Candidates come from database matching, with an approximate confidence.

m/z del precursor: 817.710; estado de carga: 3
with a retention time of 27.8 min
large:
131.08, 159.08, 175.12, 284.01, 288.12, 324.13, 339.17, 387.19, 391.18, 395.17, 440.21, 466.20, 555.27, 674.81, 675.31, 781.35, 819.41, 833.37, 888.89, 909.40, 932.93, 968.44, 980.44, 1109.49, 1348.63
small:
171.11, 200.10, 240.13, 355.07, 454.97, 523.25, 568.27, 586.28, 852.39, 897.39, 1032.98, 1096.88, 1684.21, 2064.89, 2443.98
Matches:
1. SAEVQAAQSTEPAAEAGAPEGEGHR picked at isotope +1 (prob. 0.90)
Chemical formula: C99H156N32O41
Monoisotopic mass: 2449.1106 Da
Organism: Homo sapiens
Precursor neutral mass: 2450.108 Da (M+1 peak)
Interpreted peaks: a(2) (131.08) | b(2) (159.08) | y(1) (175.12) | int QA (200.10) | int PAA (240.13) | b(3) (288.12) | int EGH (324.13) | b(4) (387.19) | y(7) 2+ (391.18) | int PAAEA (440.21) | y(5) (555.27) | b(6)-H2O (568.27) | b(6) (586.28) | y(14) 2+ (674.81) | y(14) 2+ isotope (675.31) | y(7) (781.35) | y(17) 2+ (833.37) | y(8) (852.39) | y(18)-NH3 2+ (888.89) | y(18) 2+ (897.39) | y(9) (909.40) | y(19) 2+ (932.93) | y(20) 2+ (968.44) | y(10) (980.44) | y(11) (1109.49) | y(14) (1348.63) | b(22)-NH3 (2064.89)

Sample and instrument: The sample was sourced from Homo sapiens. The digest was prepared with trypsin. Fragmented using HCD.